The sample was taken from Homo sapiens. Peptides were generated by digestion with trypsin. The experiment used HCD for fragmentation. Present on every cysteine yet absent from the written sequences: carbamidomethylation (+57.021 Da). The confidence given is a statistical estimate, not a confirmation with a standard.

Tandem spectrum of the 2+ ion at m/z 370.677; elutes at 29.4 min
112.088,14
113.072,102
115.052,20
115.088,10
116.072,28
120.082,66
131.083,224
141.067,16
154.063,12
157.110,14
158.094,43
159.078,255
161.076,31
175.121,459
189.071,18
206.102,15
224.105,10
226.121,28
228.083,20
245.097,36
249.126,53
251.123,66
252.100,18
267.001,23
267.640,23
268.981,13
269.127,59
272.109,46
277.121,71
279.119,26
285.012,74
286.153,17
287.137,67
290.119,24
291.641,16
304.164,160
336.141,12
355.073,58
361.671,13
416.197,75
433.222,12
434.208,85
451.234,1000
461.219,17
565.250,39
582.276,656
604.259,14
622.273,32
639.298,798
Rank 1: TGMFER (99%)
Modifications: none
Monoisotopic mass: 739.3323 Da
Intensity explained: 87%
Protein match: Protein MEMO1 (MEMO1, Q9Y316)
Labelled peaks: 112.088 = immonium R-NH3, 120.082 = immonium F, 131.083 = a(2), 141.067 = b(2)-H2O, 157.110 = y(1)-H2O, 158.094 = y(1)-NH3, 159.078 = b(2), 161.076 = int GM-CO, 175.121 = y(1), 189.071 = int GM, 249.126 = int FE-CO, 251.123 = int MF-CO, 272.109 = b(3)-H2O, 277.121 = int FE, 279.119 = int MF, 286.153 = y(2)-H2O, 287.137 = y(2)-NH3, 290.119 = b(3), 291.641 = y(4)²⁺, 304.164 = y(2), 336.141 = int GMF, 361.671 = prec-H2O²⁺, 433.222 = y(3)-H2O, 434.208 = y(3)-NH3, 451.234 = y(3), 565.250 = y(4)-NH3, 582.276 = y(4), 622.273 = y(5)-NH3, 639.298 = y(5)